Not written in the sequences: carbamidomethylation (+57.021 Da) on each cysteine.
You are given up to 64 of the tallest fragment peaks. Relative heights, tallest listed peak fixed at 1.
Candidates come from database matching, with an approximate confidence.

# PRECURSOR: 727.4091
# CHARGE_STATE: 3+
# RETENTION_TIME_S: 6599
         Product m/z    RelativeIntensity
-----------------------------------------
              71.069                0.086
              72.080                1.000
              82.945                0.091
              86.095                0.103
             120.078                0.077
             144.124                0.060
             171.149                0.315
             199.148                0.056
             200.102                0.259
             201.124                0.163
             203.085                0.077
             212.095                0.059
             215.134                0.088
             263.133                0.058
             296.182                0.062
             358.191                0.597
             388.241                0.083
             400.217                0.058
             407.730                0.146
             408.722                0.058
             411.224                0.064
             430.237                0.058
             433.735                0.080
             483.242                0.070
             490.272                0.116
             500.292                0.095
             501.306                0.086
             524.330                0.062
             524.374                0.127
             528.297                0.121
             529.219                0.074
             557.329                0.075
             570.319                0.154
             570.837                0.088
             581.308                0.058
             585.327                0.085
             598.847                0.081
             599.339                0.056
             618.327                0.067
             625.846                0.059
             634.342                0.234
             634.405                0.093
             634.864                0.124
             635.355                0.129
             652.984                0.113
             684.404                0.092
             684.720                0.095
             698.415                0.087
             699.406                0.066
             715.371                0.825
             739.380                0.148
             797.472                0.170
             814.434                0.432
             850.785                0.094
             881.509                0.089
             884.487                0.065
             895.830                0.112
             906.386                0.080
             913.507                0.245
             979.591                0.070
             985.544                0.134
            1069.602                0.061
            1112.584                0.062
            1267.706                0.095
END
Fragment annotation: 618.327 (y5) | 715.371 (y6 +P) | 358.191 (y6++) | 814.434 (y7 +V) | 407.730 (y7++) | 913.507 (y8 +V) | 1112.584 (y10 +QA) | 199.148 (b2 +VV) | 528.297 (b5 +DTL) | 585.327 (b6 +G) | 698.415 (b7 +L) | 797.472 (b8 +V) | 1267.706 (b13) | 979.591 (b10-H2O) | 171.149 (a2) | 557.329 (a6) | 200.102 (int AQ) | 201.124 (int SL) | 400.217 (int SLAQ) | 72.080 (immonium V) | 86.095 (immonium L/I)
Sequences that fit:
1. VVDTLGLVSLAQAVVPESVQR (99%)
Mods: none; Elemental formula: C96H166N26O31; Matched intensity: 57%; Cleavages seen: 10 of 20; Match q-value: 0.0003; Species: Haloferax mediterranei; Measured neutral mass: 2179.205 Da; Order taken from the database: D3-L5, S9-A11, Q12-A13, E17-R21

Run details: Source species: Haloferax mediterranei ATCC 33500. Conditions of this sample: strain: R-4 (ATCC 33500); material: membrane fraction (detergent micelles); genotype: wild type; treatment: anaerobic with 50 mM nitrate (denitrifying); time: 6 days anaerobic incubation; medium: 20% salt water with 0.5% yeast extract; extract: Triton X-100 solubilised membrane proteins; method: reversed-phase peptide LC, positive ESI QTOF, Auto MS/MS. Digestion enzyme: trypsin. Fragmentation used: CID.